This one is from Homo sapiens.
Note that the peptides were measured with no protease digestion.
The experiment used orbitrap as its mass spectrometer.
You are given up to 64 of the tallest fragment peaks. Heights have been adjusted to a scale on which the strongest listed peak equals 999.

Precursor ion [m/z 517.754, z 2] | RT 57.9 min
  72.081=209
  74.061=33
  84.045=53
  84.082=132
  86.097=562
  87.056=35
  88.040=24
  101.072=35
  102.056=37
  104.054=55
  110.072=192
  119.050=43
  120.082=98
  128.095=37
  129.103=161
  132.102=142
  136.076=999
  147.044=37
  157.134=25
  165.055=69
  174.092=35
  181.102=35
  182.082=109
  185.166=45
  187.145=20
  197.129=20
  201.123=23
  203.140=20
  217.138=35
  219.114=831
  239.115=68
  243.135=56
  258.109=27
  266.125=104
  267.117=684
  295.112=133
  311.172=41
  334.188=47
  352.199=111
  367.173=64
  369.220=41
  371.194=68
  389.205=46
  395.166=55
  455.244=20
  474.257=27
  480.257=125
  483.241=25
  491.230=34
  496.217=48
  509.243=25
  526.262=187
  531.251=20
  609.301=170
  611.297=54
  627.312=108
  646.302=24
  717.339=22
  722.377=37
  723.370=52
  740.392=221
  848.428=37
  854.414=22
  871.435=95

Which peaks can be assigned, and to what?
mz,ion
132.102,y1
389.205,y3
526.262,y4
627.312,y5
740.392,y6
871.435,y7
295.112,b2
509.243,b4
646.302,b5
243.135,y2-H2O
371.194,y3-H2O
609.301,y5-H2O
722.377,y6-H2O
723.370,y6-NH3
854.414,y7-NH3
491.230,b4-H2O
267.117,a2
239.115,internal TH
258.109,internal QE
266.125,internal HQ
334.188,internal LTH-H2O
352.199,internal LTH
367.173,internal THQ
395.166,internal HQE
480.257,internal LTHQ
483.241,internal MLTH
496.217,internal THQE
74.061,T immonium
84.045,E-H2O immonium
86.097,L/I immonium
101.072,Q immonium
102.056,E immonium
104.054,M immonium
110.072,H immonium
136.076,Y immonium

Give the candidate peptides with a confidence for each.
YMLTHQEL - 99%

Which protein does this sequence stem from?
Kinesin-like protein KIF23 (KIF23, Q02241), residues 858 to 865.

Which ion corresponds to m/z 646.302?
The ion b5 accounts for m/z 646.302: the first 5 residues (YMLTH), charge 1+.

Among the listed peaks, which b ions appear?
b2, b4 and b5.

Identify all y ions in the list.
y1, y3, y4, y5, y6 and y7.